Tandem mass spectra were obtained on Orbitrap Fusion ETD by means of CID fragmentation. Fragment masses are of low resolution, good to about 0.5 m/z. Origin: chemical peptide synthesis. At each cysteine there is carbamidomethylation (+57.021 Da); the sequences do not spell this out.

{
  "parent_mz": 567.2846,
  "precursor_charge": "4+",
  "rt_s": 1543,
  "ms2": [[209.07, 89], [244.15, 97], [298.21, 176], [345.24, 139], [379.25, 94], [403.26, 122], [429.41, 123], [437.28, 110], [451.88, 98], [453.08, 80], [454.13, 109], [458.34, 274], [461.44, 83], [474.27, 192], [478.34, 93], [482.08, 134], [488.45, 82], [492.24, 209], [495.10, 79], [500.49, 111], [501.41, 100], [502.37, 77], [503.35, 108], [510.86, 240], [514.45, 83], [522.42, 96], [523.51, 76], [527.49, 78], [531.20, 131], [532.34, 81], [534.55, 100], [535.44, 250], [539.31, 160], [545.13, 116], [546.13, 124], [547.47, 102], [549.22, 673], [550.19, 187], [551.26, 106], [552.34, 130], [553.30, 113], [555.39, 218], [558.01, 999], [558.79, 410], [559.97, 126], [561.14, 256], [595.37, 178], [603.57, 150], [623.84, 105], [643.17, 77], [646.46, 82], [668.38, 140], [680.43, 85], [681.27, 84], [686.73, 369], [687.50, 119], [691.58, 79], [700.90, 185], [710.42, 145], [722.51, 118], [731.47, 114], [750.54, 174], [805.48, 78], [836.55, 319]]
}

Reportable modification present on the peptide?
No, there is none to report.

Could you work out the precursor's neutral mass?
2265.109 Da; that is (m/z − 1.00728) times 4.

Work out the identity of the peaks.
345.24  y_3
458.34  y_4
595.37  y_5
805.48  y_7
700.90  y_13^2
750.54  y_14^2
686.73  y_20^3
209.07  b_2
668.38  b_7
623.84  b_12^2
731.47  b_15^2
836.55  b_17^2
558.01  b_17^3
691.58  y_6-NH3

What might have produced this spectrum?
* HAGGCANVVDHQGASPLHLAVR: 99%

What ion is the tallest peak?
The signal at m/z 558.01 corresponds to b_17^3, namely the first 17 residues (HAGGCANVVDHQGASPL), charge 3+.